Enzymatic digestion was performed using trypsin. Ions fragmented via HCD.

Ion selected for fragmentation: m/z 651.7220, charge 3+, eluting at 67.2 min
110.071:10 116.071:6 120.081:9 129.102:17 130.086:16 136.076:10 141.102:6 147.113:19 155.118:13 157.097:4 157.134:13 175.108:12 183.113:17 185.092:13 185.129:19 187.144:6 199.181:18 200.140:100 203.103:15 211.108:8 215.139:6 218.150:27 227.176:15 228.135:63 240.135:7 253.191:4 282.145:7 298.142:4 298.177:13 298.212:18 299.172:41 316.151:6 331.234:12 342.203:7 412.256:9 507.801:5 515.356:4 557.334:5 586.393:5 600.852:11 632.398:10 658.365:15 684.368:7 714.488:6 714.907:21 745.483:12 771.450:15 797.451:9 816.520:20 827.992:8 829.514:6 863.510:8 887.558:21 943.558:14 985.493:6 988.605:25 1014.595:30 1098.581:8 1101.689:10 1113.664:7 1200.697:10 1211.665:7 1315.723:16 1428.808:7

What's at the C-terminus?
Lysine (K).

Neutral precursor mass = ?
Multiplying (m/z − 1.00728) by 3 gives a neutral mass of 1952.144 Da.

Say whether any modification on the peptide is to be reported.
Negative.

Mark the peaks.
m/z 147.113: y1 +K
m/z 218.150: y2 +A
m/z 331.234: y3 +I
m/z 515.356: y5 +AL
m/z 586.393: y6 +A
m/z 714.488: y7 +K
m/z 829.514: y8 +D
m/z 943.558: y9 +N
m/z 1014.595: y10 +A
m/z 507.801: y10^2
m/z 1113.664: y11 +V
m/z 557.334: y11^2
m/z 1200.697: y12 +S
m/z 600.852: y12^2
m/z 1315.723: y13 +D
m/z 658.365: y13^2
m/z 1428.808: y14 +L
m/z 714.907: y14^2
m/z 771.450: y15^2 +L
m/z 827.992: y16^2 +L
m/z 863.510: y17^2 +A
m/z 228.135: b2 +NL
m/z 299.172: b3 +A
m/z 412.256: b4 +L
m/z 129.102: y1-18
m/z 130.086: y1-17
m/z 211.108: b2-17
m/z 282.145: b3-17
m/z 200.140: a2
m/z 157.134: internal LA-28
m/z 185.129: internal LA
m/z 199.181: internal LL-28
m/z 227.176: internal LL
m/z 298.142: internal LDS-18
m/z 298.212: internal LAL
m/z 316.151: internal LDS
m/z 342.203: internal LLD

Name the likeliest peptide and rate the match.
NLALLLDSVANDKAALIAK 0.99
Further peaks fit a co-eluting peptide: TTLTAAITTVLAK [z=2] - b2 203.103, y6 632.398, y7 745.483, y8 816.520, y9 887.558, y10 988.605, y11 1101.689